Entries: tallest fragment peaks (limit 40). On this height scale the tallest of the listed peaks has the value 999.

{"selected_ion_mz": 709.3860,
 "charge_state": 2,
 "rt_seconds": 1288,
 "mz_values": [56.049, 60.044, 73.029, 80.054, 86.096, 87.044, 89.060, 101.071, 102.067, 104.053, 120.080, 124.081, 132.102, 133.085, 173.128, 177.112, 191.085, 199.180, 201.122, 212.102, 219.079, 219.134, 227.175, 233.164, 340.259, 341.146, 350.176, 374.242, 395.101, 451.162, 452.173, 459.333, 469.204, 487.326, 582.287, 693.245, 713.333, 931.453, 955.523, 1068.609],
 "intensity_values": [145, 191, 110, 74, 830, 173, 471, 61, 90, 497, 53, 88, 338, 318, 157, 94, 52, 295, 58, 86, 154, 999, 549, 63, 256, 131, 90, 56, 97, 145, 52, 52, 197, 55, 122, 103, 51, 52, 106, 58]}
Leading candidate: LLLFPNEQLMSL
Match probability: 90%
Mass error: -7.9 ppm; Matched intensity: 71%; Cleavages seen: 7 of 11; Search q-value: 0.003; Cleavage: one end was not made by the enzyme
Marked peaks:
- 60.044: immonium S
- 86.096: immonium L/I
- 101.071: immonium Q
- 104.053: immonium M
- 120.080: immonium F
- 132.102: y1
- 191.085: int(MS-CO)
- 199.180: a2
- 201.122: y2-H2O
- 212.102: int(PN)
- 219.079: int(MS)
- 219.134: y2
- 227.175: b2
- 340.259: b3
- 341.146: int(PNE)
- 350.176: y3
- 374.242: int(LLF)
- 459.333: a4
- 469.204: int(PNEQ)
- 487.326: b4
- 582.287: int(PNEQL)
- 931.453: y8
- 955.523: b8
- 1068.609: b9

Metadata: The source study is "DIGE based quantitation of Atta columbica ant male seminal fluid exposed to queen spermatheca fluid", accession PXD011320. The enzyme used for digestion was trypsin. Instrument | 6550 iFunnel Q-TOF LC/MS.